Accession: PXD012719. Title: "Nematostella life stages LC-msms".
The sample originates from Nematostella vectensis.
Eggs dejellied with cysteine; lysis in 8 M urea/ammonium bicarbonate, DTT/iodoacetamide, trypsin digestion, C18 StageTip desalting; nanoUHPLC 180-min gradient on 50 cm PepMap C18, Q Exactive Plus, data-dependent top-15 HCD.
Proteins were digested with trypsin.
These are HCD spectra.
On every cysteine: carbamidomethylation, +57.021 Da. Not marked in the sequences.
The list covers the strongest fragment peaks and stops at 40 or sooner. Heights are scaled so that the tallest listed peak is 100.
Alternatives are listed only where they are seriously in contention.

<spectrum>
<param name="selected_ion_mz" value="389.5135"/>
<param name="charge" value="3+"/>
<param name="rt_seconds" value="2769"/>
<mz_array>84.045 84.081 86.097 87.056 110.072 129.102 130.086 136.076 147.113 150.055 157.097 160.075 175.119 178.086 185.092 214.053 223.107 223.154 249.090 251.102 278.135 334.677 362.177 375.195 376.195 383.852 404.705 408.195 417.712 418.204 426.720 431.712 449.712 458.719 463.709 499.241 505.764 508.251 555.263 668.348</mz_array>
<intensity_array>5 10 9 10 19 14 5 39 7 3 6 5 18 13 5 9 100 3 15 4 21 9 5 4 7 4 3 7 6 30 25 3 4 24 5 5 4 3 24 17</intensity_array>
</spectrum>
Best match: SYTM[Oxidation]LHGADR [99%]
Mods: oxidation on M4
Chemical formula: C48H75N15O17S
Precursor mass error: +0.1 ppm
Cleavages seen: 6 of 9
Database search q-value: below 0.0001
Measured neutral mass: 1165.519 Da
Fragment assignments:
| m/z | ion |
|---|---|
| 175.119 | y1 |
| 418.204 | y4 |
| 555.263 | y5 |
| 278.135 | y5^2 |
| 668.348 | y6 |
| 334.677 | y6^2 |
| 408.195 | y7^2 |
| 458.719 | y8^2 |
| 251.102 | b2 |
| 376.195 | y7-CH4SO^2 |
| 426.720 | y8-CH4SO^2 |
| 449.712 | y8-H2O^2 |
| 223.107 | a2 |
| 249.090 | int TM[Oxidation] |
| 362.177 | int TM[Oxidation]L |
| 86.097 | imm(L/I) |
| 110.072 | imm(H) |
| 136.076 | imm(Y) |